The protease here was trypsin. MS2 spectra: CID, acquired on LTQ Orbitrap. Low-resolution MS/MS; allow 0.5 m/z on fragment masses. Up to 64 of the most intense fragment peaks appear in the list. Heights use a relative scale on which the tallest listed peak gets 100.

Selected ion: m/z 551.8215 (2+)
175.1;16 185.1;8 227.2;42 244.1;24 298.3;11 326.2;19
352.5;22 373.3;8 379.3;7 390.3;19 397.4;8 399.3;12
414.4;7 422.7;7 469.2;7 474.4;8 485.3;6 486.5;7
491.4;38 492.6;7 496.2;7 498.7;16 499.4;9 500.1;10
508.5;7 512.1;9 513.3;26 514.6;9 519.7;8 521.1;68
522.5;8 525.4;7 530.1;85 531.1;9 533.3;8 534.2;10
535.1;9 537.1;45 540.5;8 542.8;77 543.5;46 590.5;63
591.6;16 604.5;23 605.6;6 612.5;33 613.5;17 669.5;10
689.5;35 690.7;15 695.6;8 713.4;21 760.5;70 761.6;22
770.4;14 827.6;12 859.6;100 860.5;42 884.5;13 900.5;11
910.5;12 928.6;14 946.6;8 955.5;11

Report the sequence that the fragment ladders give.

Precursor m/z 551.8215 at 2+ works out to 1101.628 Da neutral mass.

y ladder (C-terminus first), start = water + proton (19.018):
y1 175.1: +156.1 = R
y? 390.3: +215.2 = a gap, perhaps K/Q + S, or N + T
y? 491.4: +101.1 = T
y? 590.5: +99.1 = V
y? 689.5: +99.0 = V
y? 760.5: +71.0 = A
y? 859.6: +99.1 = V
Beyond the last y ion, up to the whole peptide (MH+): 243.0 = a gap, perhaps D + K/Q, or E + N, or G + W, or R + S

b ladder as read from the N-terminus, with a proton (1.007) as the base:
b2 244.1: +243.1 = a gap, perhaps D + K/Q, or E + N, or G + W, or R + S
b4 414.4: +170.3 = a gap, perhaps A + V, or G + L/I
b5 513.3: +98.9 = V
b6 612.5: +99.2 = V
b7 713.4: +100.9 = T
b8 770.4: +57.0 = G
b9 827.6: +57.2 = G
b10 928.6: +101.0 = T
Step from the last b ion to MH+ less water: 156.0 = R

Result: <gap 243.1>VAVVTGGTR, incomplete where a mass is shown.

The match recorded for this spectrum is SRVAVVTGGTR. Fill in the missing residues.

SR weighs 243.133, for the gap of 243.1.
Total: 1101.625 Da calculated, 1101.628 Da from the precursor.

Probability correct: 99%
Fragment assignments:
* 175.1 = y1
* 390.3 = y4
* 491.4 = y5
* 590.5 = y6
* 689.5 = y7
* 760.5 = y8
* 859.6 = y9
* 508.5 = y10++
* 244.1 = b2
* 414.4 = b4
* 513.3 = b5
* 612.5 = b6
* 713.4 = b7
* 770.4 = b8
* 827.6 = b9
* 928.6 = b10
* 373.3 = y4-NH3
* 474.4 = y5-NH3
* 227.2 = b2-NH3
* 326.2 = b3-NH3
* 397.4 = b4-NH3
* 695.6 = b7-H2O
* 910.5 = b10-H2O
* 485.3 = a5
* 542.8 = prec-H2O++
* 591.6 = y6 M+1
* 613.5 = b6 M+1
* 690.7 = y7 M+1
* 761.6 = y8 M+1
* 860.5 = y9 M+1